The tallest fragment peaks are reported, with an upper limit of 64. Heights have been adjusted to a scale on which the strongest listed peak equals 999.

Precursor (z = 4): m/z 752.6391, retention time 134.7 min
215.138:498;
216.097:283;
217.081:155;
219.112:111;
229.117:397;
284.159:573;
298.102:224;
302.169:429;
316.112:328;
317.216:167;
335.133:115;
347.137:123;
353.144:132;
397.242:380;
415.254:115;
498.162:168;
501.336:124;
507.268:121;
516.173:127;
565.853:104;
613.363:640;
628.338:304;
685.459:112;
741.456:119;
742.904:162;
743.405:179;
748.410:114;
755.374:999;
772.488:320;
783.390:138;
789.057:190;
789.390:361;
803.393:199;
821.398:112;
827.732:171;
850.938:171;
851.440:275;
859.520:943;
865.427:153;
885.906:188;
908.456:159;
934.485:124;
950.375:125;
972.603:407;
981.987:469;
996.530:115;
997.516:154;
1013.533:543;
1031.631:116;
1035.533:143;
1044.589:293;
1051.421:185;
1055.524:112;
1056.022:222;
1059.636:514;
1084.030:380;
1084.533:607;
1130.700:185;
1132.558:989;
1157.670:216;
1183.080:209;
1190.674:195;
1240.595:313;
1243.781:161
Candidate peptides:
#1 SITLIDTPGFFDTDRSEEELKPEIVR (99%)
Elemental formula: C133H211N33O46
Cleavages seen: 13 of 25
Measured neutral mass: 3006.527 Da
Identified fragments: 613.363 y5; 741.456 y6; 742.904 y12++; 850.938 y14++; 908.456 y15++; 981.987 y16++; 1055.524 y17++; 1084.030 y18++; 1132.558 y19++; 755.374 y19+++; 1183.080 y20++; 789.057 y20+++; 1240.595 y21++; 302.169 b3; 415.254 b4; 284.159 b3-H2O; 397.242 b4-H2O; 743.405 y12++ isotope; 789.390 y20+++ isotope; 851.440 y14++ isotope; 1056.022 y17++ isotope; 1084.533 y18++ isotope

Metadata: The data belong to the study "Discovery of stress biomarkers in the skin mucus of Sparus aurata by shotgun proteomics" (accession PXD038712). Sample: Sparus aurata. Sample conditions: material: skin mucus; treatment: hypoxia. The protein sample was treated with trypsin for digestion. Which instrument? Q Exactive.